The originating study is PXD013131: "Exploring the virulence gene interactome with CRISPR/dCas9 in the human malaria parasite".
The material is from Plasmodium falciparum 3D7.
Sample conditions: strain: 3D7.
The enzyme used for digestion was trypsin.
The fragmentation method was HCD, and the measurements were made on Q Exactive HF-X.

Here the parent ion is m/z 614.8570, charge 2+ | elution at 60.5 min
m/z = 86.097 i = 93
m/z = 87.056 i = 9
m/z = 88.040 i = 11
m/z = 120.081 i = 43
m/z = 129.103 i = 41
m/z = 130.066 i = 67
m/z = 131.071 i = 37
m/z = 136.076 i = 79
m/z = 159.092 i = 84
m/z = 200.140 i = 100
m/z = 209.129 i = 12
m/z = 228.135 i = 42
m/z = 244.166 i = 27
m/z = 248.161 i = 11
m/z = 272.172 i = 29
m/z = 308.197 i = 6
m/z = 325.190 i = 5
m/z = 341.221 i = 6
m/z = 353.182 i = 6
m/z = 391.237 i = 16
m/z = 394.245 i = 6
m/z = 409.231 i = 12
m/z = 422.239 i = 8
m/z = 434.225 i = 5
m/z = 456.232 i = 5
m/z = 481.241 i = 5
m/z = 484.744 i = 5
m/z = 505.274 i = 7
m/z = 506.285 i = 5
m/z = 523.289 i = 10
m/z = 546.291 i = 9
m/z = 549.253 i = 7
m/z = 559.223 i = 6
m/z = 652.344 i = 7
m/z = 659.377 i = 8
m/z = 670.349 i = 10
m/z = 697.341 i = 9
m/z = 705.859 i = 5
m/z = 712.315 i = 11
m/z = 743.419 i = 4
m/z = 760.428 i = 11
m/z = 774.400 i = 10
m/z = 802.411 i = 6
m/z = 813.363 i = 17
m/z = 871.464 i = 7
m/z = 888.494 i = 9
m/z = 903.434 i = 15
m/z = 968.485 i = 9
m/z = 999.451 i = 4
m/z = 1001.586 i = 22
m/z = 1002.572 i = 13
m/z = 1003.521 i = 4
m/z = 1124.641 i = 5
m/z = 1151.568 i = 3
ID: NILQQQLFPK
Assignment confidence: 0.99
Modifications: none | Chemical formula: C57H93N15O15 | Theoretical neutral mass: 1227.6976 Da | Backbone bonds with an ion: 5 of 9 | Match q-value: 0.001 | Species: Plasmodium falciparum | Order taken from the database: N1-I2, Q5-L7, P9-K10
Labelled peaks:
y2+ 244.166
y3+ 391.237
y6+ 760.428
y7+ 888.494
y8+ 1001.586
b2+ 228.135
b3+ 341.221
y1-H2O+ 129.103
y6-NH3+ 743.419
y7-NH3+ 871.464
a1+ 87.056
a2+ 200.140
immonium L/I 86.097
immonium F 120.081